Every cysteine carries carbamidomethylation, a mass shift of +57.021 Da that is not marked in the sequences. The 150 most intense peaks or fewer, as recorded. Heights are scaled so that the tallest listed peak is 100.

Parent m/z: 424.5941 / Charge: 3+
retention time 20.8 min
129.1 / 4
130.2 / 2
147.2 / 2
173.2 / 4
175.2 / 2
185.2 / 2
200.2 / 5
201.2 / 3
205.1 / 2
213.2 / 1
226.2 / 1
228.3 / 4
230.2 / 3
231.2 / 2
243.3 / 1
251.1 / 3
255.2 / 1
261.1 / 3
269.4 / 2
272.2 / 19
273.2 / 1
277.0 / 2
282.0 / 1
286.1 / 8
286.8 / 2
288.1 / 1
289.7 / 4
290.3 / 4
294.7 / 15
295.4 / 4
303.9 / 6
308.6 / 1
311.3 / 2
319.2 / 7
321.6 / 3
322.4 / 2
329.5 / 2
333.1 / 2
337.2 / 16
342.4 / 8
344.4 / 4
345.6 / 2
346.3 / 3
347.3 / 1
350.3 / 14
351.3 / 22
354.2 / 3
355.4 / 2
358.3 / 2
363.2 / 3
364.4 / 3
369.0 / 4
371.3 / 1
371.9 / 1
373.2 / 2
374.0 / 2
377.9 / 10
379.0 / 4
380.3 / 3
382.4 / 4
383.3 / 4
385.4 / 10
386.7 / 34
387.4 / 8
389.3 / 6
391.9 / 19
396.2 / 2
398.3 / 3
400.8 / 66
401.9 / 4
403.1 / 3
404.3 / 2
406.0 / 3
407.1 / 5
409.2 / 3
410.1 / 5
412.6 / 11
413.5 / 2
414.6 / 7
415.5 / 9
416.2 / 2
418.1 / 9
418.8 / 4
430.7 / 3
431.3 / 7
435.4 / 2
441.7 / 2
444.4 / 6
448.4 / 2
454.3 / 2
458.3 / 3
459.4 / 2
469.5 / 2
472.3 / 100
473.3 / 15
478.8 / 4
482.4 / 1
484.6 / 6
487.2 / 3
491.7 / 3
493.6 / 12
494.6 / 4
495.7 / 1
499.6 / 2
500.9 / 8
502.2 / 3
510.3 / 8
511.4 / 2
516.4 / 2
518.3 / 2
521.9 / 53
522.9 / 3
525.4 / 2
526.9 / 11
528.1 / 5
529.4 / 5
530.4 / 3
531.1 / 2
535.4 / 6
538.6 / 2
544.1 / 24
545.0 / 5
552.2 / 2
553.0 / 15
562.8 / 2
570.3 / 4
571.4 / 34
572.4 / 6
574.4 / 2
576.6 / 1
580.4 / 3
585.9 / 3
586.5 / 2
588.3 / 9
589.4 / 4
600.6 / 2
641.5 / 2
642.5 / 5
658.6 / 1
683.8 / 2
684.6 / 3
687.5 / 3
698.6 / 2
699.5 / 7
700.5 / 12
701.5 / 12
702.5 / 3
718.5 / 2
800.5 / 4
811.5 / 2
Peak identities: 272.2 -> y2 +PR, 385.4 -> y3 +I, 472.3 -> y4 +S, 571.4 -> y5 +V, 521.9 -> y9²⁺, 588.3 -> b5, 294.7 -> b5²⁺, 701.5 -> b6 +I, 351.3 -> b6²⁺, 800.5 -> b7 +V, 400.8 -> b7²⁺, 500.9 -> b9²⁺ +SI, 391.9 -> b7-H2O²⁺, 473.3 -> y4 isotope, 572.4 -> y5 isotope, 589.4 -> b5 isotope, 702.5 -> b6 isotope
Leading candidate: TKKTEIVSIPR
Reliability: 0.99
Mods: none | Share of listed intensity explained: 42% | Bond coverage: 6 of 10 | Protein match: Cell envelope-related transcriptional attenuator (NWMN_2211, A0A0H3KIE3) | Species: Staphylococcus aureus | Stretches of unproven order: T1-K2, K3-E5, P10-R11

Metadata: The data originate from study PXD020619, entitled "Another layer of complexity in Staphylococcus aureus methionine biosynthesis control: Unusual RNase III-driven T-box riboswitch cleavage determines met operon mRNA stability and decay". The biological source of the sample is Staphylococcus aureus subsp. aureus str. Newman. The sample: strain: Newman; material: cells; medium: chemically defined medium without methionine; treatment: methionine addition after methionine deprivation; dose: 10 mM methionine; time: 240 min after methionine addition; method: Orbitrap Elite, label-free. Cleavage enzyme: trypsin. Frag. method: CID. Fragments were measured at unit resolution, so match them within 0.5 m/z.